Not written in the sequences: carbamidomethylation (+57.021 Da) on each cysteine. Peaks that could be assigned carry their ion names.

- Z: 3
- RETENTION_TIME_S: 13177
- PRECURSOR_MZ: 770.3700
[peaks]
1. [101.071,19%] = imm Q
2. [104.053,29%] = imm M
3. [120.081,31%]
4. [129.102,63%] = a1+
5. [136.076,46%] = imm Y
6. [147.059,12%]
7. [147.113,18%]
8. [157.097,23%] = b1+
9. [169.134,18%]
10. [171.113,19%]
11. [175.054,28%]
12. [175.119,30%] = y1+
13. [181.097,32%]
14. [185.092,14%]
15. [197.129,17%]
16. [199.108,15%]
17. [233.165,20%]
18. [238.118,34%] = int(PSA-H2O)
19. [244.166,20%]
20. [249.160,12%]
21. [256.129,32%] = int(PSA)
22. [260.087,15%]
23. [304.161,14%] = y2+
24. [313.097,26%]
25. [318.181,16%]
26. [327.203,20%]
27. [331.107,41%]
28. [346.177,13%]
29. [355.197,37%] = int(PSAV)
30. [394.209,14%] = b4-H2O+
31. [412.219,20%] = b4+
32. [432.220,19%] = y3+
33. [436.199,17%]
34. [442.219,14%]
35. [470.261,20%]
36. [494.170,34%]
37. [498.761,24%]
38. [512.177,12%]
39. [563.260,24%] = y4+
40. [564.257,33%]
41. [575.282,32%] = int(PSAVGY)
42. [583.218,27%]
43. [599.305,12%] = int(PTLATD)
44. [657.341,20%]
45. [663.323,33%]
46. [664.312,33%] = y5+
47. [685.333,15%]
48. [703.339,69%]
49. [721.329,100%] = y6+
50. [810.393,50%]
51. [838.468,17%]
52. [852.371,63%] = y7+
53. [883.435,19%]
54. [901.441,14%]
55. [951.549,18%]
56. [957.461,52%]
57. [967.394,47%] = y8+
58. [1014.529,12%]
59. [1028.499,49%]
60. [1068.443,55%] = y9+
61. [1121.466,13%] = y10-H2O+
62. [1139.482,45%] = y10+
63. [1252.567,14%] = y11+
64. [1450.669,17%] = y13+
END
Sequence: [Carbamyl]-IPSAVGYQPTLATDMGTMQER
Reliability: 0.99
Formula: C97H157N27O34S2
Theoretical neutral mass: 2308.0828 Da
Precursor error: +2.3 ppm
Intensity explained: 47%
Bonds covered: 14 of 20
Protein: ATP synthase F(1) complex subunit beta, mitochondrial (ATP5F1B, P06576)
Taxon: Homo sapiens
Neutral mass: 2308.088 Da
Order taken from the database: P2-A4, V5-Q8, P9-T10

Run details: Sampled organism(s): Homo sapiens. Experimental condition: material: cell line; strain: KURAMOCHI. Proteolytic enzyme: trypsin. Peptide fragmentation: HCD.